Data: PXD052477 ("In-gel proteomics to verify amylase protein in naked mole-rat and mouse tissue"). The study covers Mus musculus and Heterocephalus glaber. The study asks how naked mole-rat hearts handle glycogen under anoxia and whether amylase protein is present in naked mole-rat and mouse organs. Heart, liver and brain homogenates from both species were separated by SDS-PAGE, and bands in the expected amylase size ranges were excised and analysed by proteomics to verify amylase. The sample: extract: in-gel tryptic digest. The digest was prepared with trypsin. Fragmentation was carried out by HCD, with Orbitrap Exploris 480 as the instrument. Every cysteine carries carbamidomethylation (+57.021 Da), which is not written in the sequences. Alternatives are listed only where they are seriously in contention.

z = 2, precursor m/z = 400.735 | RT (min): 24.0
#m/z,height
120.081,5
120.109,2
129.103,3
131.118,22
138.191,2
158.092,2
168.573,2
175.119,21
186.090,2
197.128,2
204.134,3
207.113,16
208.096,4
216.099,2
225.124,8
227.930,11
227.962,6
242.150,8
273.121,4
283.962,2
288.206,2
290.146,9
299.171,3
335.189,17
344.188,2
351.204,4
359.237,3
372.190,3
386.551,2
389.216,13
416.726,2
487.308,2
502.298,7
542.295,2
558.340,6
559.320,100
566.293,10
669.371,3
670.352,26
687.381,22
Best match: LQGLVDR (confidence 0.99)
Modifications: none | Monoisotopic mass: 799.4552 Da | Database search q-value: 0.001 | Protein: Tetratricopeptide repeat protein 5 (Ttc5, Q99LG4) | Protein's organism: Mus musculus | Measured neutral mass: 799.455 Da | Order taken from the database: none
Ions assigned: 559.320 -> y5, 670.352 -> y6-NH3, 687.381 -> y6, 175.119 -> y1, 335.189 -> y6-H2O++, 389.216 -> y3, 290.146 -> y2, 225.124 -> b2-NH3, 242.150 -> b2, 502.298 -> y4, 273.121 -> y2-NH3, 299.171 -> b3, 372.190 -> y3-NH3, 669.371 -> y6-H2O, 542.295 -> y5-NH3, 344.188 -> y6++, 158.092 -> y1-NH3